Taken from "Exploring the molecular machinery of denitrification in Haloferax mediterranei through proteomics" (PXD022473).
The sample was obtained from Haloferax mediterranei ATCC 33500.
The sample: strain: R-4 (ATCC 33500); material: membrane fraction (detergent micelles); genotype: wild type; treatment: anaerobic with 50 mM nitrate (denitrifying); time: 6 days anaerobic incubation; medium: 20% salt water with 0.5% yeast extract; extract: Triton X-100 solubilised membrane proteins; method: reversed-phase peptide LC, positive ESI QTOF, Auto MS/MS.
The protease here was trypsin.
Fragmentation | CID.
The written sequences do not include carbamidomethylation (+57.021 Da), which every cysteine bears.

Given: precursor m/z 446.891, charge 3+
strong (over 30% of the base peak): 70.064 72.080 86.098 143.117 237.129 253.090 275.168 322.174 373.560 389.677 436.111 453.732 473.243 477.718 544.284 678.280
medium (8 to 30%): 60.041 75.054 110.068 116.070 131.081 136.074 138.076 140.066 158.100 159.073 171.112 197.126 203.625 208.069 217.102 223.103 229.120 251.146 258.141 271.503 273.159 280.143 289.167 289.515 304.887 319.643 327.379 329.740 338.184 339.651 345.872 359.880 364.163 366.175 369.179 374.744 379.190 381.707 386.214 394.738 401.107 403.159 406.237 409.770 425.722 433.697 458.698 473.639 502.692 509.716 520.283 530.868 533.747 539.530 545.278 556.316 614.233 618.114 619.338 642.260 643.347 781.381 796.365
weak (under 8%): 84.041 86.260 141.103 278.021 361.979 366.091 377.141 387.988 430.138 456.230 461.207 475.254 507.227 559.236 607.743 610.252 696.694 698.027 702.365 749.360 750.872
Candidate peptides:
  DHLDAGSVASPNR, 0.90
Formula: C54H87N19O21 | Monoisotopic mass: 1337.6324 Da | Intensity explained: 34% | Cleavages seen: 7 of 12 | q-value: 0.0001 | Protein match: Probable urocanate hydratase (hutU, I3RB40) | Protein's organism: Haloferax mediterranei
Fragment ions: 72.080: imm(V), 544.284: y5, 473.243: y4, 678.280: b7-H2O, 70.064: imm(P), 86.098: imm(L/I), 237.129: y4^2, 253.090: b2, 322.174: y6^2, 433.697: b9^2, 369.179: y3-NH3, 339.651: b7-H2O^2, 386.214: y3, 366.175: b3, 338.184: a3, 258.141: int SVA, 643.347: y6, 110.068: imm(H), 289.167: y2